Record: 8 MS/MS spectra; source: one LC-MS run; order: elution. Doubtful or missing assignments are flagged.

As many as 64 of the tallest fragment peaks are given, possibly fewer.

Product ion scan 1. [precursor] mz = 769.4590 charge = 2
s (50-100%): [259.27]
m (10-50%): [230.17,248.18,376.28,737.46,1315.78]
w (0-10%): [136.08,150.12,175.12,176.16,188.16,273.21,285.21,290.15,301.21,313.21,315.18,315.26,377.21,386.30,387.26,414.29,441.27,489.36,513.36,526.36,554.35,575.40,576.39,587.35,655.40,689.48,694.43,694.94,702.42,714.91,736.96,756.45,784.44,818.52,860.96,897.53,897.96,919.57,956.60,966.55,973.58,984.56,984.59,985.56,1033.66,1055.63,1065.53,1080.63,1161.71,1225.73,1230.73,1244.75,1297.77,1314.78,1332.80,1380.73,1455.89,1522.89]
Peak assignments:
- parent-CH4SO++ 13C, 737.46
- whole tag, 230.17
- y1, 376.28
- b5-CH4SO, 784.44
- y3, 576.39
- b2-CH4SO, 441.27
- y2, 489.36
- y4, 689.48
- b6-CH4SO, 897.53
- b4-CH4SO, 655.40
- y6, 919.57
- b7-CH4SO 13C, 985.56
- b3-CH4SO, 554.35
- b7-CH4SO, 984.56
- y5, 818.52
- b1, 377.21
- parent-CH4SO++, 736.96
Best match: (tmt)-M(ox)QLTELSIK(tmt) via the M+1 peak - 90%
Modifications: a TMT 6/10/11-plex tag on the N-terminus, oxidation on M1 and a TMT 6/10/11-plex tag on K9
Molecular formula: C62[13C]8H123N13[15N]2O20S
Theoretical neutral mass: 1535.8999 Da
Precursor neutral mass: 1536.903 Da (M+1 peak)

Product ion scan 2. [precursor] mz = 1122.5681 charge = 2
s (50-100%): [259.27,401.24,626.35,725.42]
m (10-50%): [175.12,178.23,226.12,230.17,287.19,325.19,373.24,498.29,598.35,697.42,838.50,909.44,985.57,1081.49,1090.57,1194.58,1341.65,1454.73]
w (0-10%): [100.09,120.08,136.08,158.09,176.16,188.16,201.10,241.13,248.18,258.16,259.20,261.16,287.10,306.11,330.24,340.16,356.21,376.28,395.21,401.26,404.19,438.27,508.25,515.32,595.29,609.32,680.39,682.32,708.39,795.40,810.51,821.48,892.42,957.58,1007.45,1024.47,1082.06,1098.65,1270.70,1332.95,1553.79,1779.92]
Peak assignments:
- b4, 626.35
- b2, 401.24
- b5, 725.42
- y8-CH4SO, 909.44
- b6, 838.50
- a2, 373.24
- whole tag, 230.17
- a5, 697.42
- b1, 287.19
- a4, 598.35
- b7, 985.57
- y10-CH4SO, 1081.49
- y13-CH4SO, 1454.73
- y12-CH4SO, 1341.65
- PQ internal, 226.12
- y11-CH4SO, 1194.58
- PQV internal, 325.19
- b3, 498.29
- y1, 175.12
- a6, 810.51
- y14-CH4SO, 1553.79
- b8, 1098.65
- a7, 957.58
- a1, 259.20
- y7-CH4SO, 795.40
- y6-CH4SO, 682.32
- b4-NH3, 609.32
- PQVI internal, 438.27
- y4-CH4SO, 508.25
- y9-CH4SO, 1024.47
- b5-NH3, 708.39
- y5-CH4SO, 595.29
- imm. Y, 136.08
- y1-NH3, 158.09
- GN(deam)N internal, 287.10
- NPQ internal, 340.16
- b6-NH3, 821.48
- IF internal, 261.16
- b10, 1270.70
- y2-CH4SO, 258.16
- imm. F, 120.08
Best match: (tmt)-GNPQVIFIGN(deam)NISSSYM(ox)R via the M+1 peak - 80%; else (tmt)-GNPQVIFIGN(deam)N(deam)ISSSYM(ox)R - 5%
Precursor neutral mass: 2243.122 Da (M+1 peak)

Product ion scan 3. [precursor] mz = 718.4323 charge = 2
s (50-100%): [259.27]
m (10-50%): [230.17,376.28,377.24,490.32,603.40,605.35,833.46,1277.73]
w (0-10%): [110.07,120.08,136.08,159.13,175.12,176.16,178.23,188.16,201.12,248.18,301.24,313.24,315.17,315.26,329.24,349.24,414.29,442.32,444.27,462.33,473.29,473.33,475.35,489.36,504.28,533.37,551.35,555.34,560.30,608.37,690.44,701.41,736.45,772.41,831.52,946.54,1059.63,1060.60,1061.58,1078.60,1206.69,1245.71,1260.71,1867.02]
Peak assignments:
- whole tag, 230.17
- b3, 605.35
- y3, 603.40
- b5, 833.46
- y1, 376.28
- b1, 377.24
- b2, 490.32
- y5, 831.52
- a1, 349.24
- b6, 946.54
- y4-NH3, 701.41
- imm. F, 120.08
- y7, 1059.63
- a2, 462.33
- y2-NH3, 473.29
- b7, 1060.60
Best match: (tmt)-FIDIN(deam)LNK(tmt) - 99%
Modifications: a TMT 6/10/11-plex tag on the N-terminus, deamidation on N5 and a TMT 6/10/11-plex tag on K8
Molecular formula: C61[13C]8H112N12[15N]2O18
Theoretical neutral mass: 1434.8488 Da
Precursor mass error: +0.9 ppm
Precursor neutral mass: 1434.850 Da

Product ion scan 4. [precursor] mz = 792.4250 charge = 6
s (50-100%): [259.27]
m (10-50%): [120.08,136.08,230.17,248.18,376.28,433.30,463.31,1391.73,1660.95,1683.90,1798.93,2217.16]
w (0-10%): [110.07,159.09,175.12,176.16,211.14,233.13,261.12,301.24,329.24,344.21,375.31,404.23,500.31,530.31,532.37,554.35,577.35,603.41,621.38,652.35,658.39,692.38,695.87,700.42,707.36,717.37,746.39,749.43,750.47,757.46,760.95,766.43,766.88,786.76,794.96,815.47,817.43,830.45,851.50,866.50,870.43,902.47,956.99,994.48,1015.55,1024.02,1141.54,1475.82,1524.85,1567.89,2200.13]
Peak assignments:
- whole tag, 230.17
- y1, 376.28
- y2, 463.31
- imm. F, 120.08
- imm. Y, 136.08
- b5, 815.47
- y4, 621.38
- imm. H, 110.07
- b1, 344.21
- y5, 749.43
- y13++, 817.43
- b3, 554.35
- y11++, 717.37
Best match: (tmt)-NPLFNVM(ox)VTTENPDK(tmt)EQLTLQNLSISPYEAHQGTSK(tmt) via the M+2 peak - 75%
Precursor neutral mass: 4748.506 Da (M+2 peak)

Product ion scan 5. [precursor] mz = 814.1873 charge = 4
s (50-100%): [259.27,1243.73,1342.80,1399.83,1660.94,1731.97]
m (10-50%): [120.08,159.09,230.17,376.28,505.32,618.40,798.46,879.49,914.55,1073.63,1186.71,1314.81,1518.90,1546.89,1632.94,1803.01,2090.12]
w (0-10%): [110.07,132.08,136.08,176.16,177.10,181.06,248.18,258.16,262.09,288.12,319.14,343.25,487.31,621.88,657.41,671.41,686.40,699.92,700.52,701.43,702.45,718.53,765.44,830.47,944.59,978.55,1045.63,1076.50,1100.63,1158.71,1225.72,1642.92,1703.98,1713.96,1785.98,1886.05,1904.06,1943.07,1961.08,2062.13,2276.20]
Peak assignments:
- b11, 1660.94
- b12, 1731.97
- b9, 1399.83
- b7, 1243.73
- b8, 1342.80
- y2, 505.32
- b10, 1546.89
- imm. W, 159.09
- y3, 618.40
- y1, 376.28
- whole tag, 230.17
- b5, 1073.63
- b13, 1803.01
- b6, 1186.71
- a10, 1518.90
- b16, 2090.12
- y5, 879.49
- a8, 1314.81
- y6-CH4SO, 914.55
- imm. F, 120.08
- a11, 1632.94
- a6, 1158.71
- a12, 1703.98
- b14-H2O, 1886.05
- b4, 944.59
- b15, 1961.08
- b2, 700.52
- b17, 2276.20
- b14, 1904.06
- y4, 765.44
- b15-H2O, 1943.07
- y2-H2O, 487.31
- NM(ox) internal, 262.09
- a5, 1045.63
- b13-NH3, 1785.98
- b11-H2O, 1642.92
- y6, 978.55
- a16, 2062.13
- b12-H2O, 1713.96
- b1, 343.25
- y7-CH4SO, 1100.63
- b7-H2O, 1225.72
- GFN internal, 319.14
- TGE internal, 288.12
Best match: (tmt)-LK(tmt)N(deam)EEIGVGFNAATGEWVNM(ox)IEK(tmt) - 95%
Modifications: a TMT 6/10/11-plex tag on the N-terminus, a TMT 6/10/11-plex tag on K2, deamidation on N3, oxidation on M20 and a TMT 6/10/11-plex tag on K23
Molecular formula: C137[13C]12H236N31[15N]3O44S
Theoretical neutral mass: 3252.7309 Da
Precursor mass error: -3.3 ppm
Precursor neutral mass: 3252.720 Da

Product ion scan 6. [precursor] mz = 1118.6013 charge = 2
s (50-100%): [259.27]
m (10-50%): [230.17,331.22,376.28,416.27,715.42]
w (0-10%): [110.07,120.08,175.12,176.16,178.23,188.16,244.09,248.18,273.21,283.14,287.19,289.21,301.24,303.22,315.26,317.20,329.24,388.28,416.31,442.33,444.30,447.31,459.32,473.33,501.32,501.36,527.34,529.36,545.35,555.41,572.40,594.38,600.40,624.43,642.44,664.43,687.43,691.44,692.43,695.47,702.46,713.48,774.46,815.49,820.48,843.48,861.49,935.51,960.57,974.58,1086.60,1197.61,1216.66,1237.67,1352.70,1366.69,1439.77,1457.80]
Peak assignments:
- whole tag, 230.17
- b5, 715.42
- b2, 416.27
- y8, 960.57
- a4, 572.40
- b1, 317.20
- a2, 388.28
- b3, 529.36
- b6, 843.48
- y1, 175.12
- b4, 600.40
- imm. F, 120.08
- a6, 815.49
- a1, 289.21
- a3, 501.36
- a5, 687.43
Best match: (tmt)-SVIADQIGM(ox)DAIINQFVR via the M+1 peak - 80%
Precursor neutral mass: 2235.188 Da (M+1 peak)

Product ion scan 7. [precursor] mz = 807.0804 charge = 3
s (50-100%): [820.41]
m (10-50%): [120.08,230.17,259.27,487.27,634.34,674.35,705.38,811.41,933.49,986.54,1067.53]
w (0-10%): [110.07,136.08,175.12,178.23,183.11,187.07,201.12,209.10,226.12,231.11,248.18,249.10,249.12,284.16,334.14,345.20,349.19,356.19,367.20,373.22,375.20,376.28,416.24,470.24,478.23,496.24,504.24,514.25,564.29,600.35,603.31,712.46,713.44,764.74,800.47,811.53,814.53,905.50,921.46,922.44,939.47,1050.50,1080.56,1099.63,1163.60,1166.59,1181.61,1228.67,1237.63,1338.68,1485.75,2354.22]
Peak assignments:
- b6, 820.41
- b7, 933.49
- imm. F, 120.08
- b4, 634.34
- b3, 487.27
- y7, 811.41
- y9, 1067.53
- y6, 674.35
- b5, 705.38
- whole tag, 230.17
- y8, 939.47
- y1, 175.12
- y10, 1166.59
- imm. H, 110.07
- y9-NH3, 1050.50
- b9-H2O, 1163.60
- y3, 375.20
- y11, 1237.63
- y5, 603.31
- b8, 1080.56
- b1, 345.20
- b2, 416.24
- FT-H2O internal, 231.11
- y12, 1338.68
- b9, 1181.61
- y8-NH3, 922.44
- y4, 504.24
- VQQ internal, 356.19
- y8-H2O, 921.46
- y13, 1485.75
- FAD internal, 334.14
- HA internal, 209.10
- a7, 905.50
- y8++, 470.24
- AD internal, 187.07
- FT internal, 249.12
Best match: (tmt)-DAAFADIFTAVQQHAVEAER via the M+1 peak - 99%
Modifications: a TMT 6/10/11-plex tag on the N-terminus
Molecular formula: C104[13C]4H165N28[15N]O34
Theoretical neutral mass: 2417.2178 Da
Precursor neutral mass: 2418.219 Da (M+1 peak)

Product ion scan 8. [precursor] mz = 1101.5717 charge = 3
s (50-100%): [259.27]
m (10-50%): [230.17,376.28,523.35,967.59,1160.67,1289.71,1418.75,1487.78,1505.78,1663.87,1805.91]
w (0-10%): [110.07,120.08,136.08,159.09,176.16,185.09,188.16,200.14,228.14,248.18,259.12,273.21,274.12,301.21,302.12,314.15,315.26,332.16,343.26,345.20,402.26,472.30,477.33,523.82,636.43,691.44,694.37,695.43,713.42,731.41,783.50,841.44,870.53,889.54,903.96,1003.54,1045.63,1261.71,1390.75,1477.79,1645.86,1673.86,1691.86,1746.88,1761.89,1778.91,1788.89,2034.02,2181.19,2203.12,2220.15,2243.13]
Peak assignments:
- whole tag, 230.17
- y6, 967.59
- b6, 1160.67
- y1, 376.28
- b11, 1805.91
- b8, 1418.75
- y2, 523.35
- b9, 1505.78
- b9-H2O, 1487.78
- a10, 1663.87
- b7, 1289.71
- y3, 636.43
- imm. W, 159.09
- a9, 1477.79
- imm. F, 120.08
- y4, 783.50
- b13, 2034.02
- a8, 1390.75
- y5, 870.53
- PSF internal, 332.16
- b10, 1691.86
- b10-H2O, 1673.86
- a1, 315.26
- PSF-H2O internal, 314.15
- b11-NH3, 1788.89
- b2, 472.30
- DW internal, 302.12
- PS internal, 185.09
- a7, 1261.71
- b5, 1045.63
- SW internal, 274.12
- y12-H2O, 1778.91
- NI-CO internal, 200.14
- b1, 343.26
- NI internal, 228.14
Best match: (tmt)-LEK(tmt)TDDEESWNIDWDPSFIFK(tmt) via the M+1 peak - 99%
Modifications: a TMT 6/10/11-plex tag on the N-terminus, a TMT 6/10/11-plex tag on K3 and a TMT 6/10/11-plex tag on K21
Molecular formula: C144[13C]12H228N29[15N]3O46
Theoretical neutral mass: 3300.6799 Da
Precursor neutral mass: 3301.693 Da (M+1 peak)

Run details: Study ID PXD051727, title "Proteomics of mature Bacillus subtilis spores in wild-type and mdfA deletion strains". The biological material was derived from Bacillus subtilis PY79. Sample details: strain: PY79; material: mature spores; extract: high pH reversed-phase peptide fraction; fraction: 5. Proteins were cut into peptides with trypsin. The instrument used was Orbitrap Fusion.